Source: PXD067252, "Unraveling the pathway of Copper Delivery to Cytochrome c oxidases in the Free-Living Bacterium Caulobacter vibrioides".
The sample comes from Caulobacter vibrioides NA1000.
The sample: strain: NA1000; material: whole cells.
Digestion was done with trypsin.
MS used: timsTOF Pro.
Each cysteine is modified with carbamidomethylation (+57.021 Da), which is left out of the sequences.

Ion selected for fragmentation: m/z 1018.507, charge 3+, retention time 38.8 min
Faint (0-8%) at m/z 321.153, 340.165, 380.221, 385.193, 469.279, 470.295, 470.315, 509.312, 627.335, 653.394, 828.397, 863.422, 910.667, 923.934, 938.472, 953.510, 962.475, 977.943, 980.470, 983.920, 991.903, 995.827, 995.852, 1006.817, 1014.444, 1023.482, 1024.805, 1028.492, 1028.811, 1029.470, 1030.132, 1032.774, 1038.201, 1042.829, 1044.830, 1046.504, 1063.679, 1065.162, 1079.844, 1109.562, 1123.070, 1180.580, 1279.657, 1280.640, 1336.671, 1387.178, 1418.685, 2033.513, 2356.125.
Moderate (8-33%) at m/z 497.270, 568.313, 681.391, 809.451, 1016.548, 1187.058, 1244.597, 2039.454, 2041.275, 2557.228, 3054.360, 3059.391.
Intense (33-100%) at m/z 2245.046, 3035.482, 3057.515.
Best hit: APNTIALQPGMIVSNEPGYYKDGEYGIR
ID confidence: probable
Formula: C136H209N35O43S
Share of listed intensity explained: 31%
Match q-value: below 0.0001
Taxon: Caulobacter vibrioides
Measured neutral mass: 3052.499 Da
Order not fixed by the main ion series: A1-P2, N3-I5, P9-M11, V13-K21, G23-R28
Peak annotations: y16^2+ at 923.934, y17^2+ at 980.470, y20 at 2245.046, y21^2+ at 1187.058, y23 at 2557.228, y26^3+ at 962.475, b5 at 497.270, b6 at 568.313, b7 at 681.391, b8 at 809.451, b21^2+ at 1123.070, b22^2+ at 1180.580, a5 at 469.279, a7 at 653.394